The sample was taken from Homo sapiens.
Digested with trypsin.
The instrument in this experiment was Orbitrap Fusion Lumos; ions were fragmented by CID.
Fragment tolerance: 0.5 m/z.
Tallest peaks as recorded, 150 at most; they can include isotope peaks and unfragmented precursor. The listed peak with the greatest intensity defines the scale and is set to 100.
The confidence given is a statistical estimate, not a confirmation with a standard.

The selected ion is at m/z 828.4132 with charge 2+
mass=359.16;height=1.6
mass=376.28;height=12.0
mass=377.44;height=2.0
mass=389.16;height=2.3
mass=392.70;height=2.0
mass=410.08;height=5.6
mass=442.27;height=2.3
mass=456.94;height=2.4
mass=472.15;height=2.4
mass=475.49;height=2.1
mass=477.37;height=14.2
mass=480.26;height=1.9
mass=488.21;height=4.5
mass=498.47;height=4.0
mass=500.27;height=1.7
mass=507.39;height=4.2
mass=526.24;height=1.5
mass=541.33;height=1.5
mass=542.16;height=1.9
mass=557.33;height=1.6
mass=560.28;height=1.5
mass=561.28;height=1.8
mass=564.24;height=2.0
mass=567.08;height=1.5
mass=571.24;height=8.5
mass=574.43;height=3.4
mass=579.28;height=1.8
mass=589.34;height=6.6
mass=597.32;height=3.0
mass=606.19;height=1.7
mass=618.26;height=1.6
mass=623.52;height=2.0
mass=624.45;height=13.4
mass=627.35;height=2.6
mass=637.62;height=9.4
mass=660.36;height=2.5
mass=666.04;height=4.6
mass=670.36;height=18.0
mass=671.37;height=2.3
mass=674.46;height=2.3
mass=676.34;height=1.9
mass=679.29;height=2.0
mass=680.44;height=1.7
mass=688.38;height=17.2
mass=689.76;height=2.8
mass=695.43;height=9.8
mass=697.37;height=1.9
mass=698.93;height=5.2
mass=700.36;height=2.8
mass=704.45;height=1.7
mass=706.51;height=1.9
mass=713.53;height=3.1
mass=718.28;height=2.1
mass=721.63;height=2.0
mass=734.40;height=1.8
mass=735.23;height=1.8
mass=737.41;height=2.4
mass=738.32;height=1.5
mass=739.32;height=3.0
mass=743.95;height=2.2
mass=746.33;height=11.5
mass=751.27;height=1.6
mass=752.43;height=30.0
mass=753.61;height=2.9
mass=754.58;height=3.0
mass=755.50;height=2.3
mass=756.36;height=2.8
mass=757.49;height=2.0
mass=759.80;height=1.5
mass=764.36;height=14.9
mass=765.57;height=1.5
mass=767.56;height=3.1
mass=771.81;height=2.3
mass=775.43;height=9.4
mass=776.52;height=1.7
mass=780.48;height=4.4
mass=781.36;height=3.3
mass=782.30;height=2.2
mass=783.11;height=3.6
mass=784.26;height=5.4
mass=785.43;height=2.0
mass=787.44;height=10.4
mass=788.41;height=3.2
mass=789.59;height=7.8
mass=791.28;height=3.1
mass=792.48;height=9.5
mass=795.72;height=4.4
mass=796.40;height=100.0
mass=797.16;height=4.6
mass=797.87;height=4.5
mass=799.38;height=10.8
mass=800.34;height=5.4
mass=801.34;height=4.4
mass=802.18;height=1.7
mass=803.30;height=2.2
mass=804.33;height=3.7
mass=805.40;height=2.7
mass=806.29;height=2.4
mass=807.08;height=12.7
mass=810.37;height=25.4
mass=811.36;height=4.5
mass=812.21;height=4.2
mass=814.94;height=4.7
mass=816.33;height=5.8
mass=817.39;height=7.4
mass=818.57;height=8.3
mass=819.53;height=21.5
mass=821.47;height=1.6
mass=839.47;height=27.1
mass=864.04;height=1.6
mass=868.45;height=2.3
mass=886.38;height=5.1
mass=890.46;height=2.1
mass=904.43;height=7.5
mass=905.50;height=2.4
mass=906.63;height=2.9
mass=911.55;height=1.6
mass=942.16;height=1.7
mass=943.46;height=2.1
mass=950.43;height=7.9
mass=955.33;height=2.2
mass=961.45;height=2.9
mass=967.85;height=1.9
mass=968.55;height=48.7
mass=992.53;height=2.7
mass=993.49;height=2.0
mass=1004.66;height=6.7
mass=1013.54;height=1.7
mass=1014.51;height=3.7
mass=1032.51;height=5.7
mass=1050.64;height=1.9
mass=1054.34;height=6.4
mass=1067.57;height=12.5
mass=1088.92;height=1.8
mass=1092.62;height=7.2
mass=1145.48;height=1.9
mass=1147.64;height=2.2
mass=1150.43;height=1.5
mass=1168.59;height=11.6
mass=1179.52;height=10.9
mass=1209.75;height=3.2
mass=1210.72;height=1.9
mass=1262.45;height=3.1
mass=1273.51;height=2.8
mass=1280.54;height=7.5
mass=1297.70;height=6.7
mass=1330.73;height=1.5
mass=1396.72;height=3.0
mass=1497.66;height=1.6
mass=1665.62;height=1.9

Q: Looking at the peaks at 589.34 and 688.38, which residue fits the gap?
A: Spacing 99.04 -> valine (V), residue mass 99.07.

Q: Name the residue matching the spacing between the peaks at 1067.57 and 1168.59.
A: Difference 101.02, in line with threonine (T) (residue mass 101.05).

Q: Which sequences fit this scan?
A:
  VC[Carbamidomethyl]VETVESGAM[Oxidation]TK[TMT6plex] (99%)

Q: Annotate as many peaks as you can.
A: y7 (968.55) | y5 (752.43) | y6 (839.47) | parent-H2O 2+ (819.53) | b6-H2O (670.36) | b6 (688.38) | y2 (477.37) | y3 (624.45) | y8 (1067.57) | y1 (376.28) | y9 (1168.59) | b11 (1179.52) | b7-H2O (799.38) | y4 (695.43) | b5-H2O (571.24) | y7-H2O (950.43) | b12 (1280.54) | b8 (904.43) | b7 (817.39) | y10 (1297.70) | b5 (589.34) | b10 (1032.51) | b7-H2O iso1 (800.34) | y11 2+ (698.93) | b8-H2O (886.38) | b4 (488.21) | b10-H2O (1014.51) | y11 (1396.72) | y5 iso1 (753.61) | b9 (961.45) | a6 (660.36) | b8 iso1 (905.50) | b6-H2O iso1 (671.37) | b9-H2O (943.46) | y1 iso1 (377.44)